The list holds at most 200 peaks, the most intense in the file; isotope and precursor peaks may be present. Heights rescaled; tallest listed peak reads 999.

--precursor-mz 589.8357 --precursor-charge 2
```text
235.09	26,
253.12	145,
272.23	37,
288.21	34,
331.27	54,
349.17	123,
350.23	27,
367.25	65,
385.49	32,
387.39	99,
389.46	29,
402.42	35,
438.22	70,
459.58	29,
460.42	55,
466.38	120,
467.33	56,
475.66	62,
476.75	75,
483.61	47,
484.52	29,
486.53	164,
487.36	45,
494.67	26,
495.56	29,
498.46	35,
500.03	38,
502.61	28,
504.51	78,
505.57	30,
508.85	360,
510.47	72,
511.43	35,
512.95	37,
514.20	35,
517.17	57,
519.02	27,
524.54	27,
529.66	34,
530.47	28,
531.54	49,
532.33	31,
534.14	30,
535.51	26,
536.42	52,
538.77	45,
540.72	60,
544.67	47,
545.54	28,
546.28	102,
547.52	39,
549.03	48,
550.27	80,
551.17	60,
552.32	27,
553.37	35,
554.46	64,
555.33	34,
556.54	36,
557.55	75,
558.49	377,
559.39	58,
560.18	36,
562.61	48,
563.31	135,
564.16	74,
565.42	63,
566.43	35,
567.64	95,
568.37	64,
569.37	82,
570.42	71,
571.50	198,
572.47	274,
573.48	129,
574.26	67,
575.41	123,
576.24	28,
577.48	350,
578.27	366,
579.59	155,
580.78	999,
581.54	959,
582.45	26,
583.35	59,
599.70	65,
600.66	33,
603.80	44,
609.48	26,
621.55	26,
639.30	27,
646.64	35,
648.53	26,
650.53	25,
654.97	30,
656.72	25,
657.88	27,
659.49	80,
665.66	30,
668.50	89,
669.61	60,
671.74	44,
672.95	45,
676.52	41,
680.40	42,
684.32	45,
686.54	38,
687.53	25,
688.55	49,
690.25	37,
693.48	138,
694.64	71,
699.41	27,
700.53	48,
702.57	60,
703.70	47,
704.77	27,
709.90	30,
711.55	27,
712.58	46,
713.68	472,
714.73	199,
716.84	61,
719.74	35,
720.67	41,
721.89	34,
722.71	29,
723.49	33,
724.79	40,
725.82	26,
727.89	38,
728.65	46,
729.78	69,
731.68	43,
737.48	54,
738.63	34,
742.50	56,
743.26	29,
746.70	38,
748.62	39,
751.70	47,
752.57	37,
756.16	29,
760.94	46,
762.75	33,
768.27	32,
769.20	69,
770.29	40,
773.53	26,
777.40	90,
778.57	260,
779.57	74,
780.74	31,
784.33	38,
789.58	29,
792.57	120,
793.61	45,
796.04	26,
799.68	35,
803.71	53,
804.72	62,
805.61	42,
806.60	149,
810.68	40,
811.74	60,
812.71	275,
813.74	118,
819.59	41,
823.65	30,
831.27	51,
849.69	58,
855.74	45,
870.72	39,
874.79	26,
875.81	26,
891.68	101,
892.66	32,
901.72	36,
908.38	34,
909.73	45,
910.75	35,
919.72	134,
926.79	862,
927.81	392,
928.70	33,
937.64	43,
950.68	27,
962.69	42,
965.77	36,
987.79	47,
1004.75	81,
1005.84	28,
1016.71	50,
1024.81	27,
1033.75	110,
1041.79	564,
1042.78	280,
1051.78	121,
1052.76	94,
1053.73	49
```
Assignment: HDNVNIVVIR
Confidence: almost certain
Formula: C51H87N17O15
Error: +0.1 ppm
Intensity explained: 33%
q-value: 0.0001
Residues whose order the peaks leave open: N5-I6
Ion assignments:
precursor-H2O++	580.78
y8	926.79
y9	1041.79
y6	713.68
y8 13C	927.81
y9 13C	1042.78
y7	812.71
y6 13C	714.73
y4	486.53
b2	253.12
b6	693.48
b5-NH3	563.31
b4	466.38
b7	792.57
y7 13C	813.74
b8	891.68
y3	387.39
b9	1004.75
b6 13C	694.64
b3	367.25
y4 13C	487.36
b7 13C	793.61
b8 13C	892.66
b9 13C	1005.84

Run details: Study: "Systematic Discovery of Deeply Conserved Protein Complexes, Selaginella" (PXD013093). Sample species: Selaginella moellendorffii. The proteins were cleaved with trypsin. Instrument: Orbitrap Fusion Lumos. MS2 resolution: low (0.5 m/z tolerance).